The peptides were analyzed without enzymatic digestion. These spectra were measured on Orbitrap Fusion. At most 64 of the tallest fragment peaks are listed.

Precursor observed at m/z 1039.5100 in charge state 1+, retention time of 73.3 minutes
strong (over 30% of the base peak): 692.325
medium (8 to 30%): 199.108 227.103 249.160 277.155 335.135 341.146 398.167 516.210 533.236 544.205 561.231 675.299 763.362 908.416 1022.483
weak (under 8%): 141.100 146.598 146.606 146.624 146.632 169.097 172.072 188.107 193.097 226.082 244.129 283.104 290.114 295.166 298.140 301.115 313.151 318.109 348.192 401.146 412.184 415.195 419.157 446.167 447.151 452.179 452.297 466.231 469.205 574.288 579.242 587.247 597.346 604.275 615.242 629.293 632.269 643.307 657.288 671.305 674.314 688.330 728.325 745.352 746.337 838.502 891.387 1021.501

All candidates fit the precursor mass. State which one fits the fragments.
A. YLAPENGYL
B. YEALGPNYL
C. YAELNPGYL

Candidate A.

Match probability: 0.99
Peak labels: [(692.325, "y6+"), (908.416, "b8+"), (763.362, "y7+"), (227.103, "int PE"), (341.146, "int PEN"), (398.167, "int PENG"), (199.108, "int PE-CO"), (561.231, "int PENGY"), (335.135, "int NGY"), (249.160, "a2+"), (675.299, "y6-NH3+"), (1022.483, "parent-NH3+"), (277.155, "b2+"), (891.387, "b8-NH3+"), (674.314, "y6-H2O+"), (728.325, "b7-NH3+"), (1021.501, "parent-H2O+"), (745.352, "b7+"), (671.305, "b6-NH3+"), (172.072, "int NG"), (746.337, "y7-NH3+"), (298.140, "int APE"), (169.097, "int AP"), (688.330, "b6+"), (283.104, "int ENG-H2O"), (348.192, "b3+"), (412.184, "int APEN"), (574.288, "b5+"), (466.231, "y4+"), (295.166, "y2+"), (301.115, "int ENG")]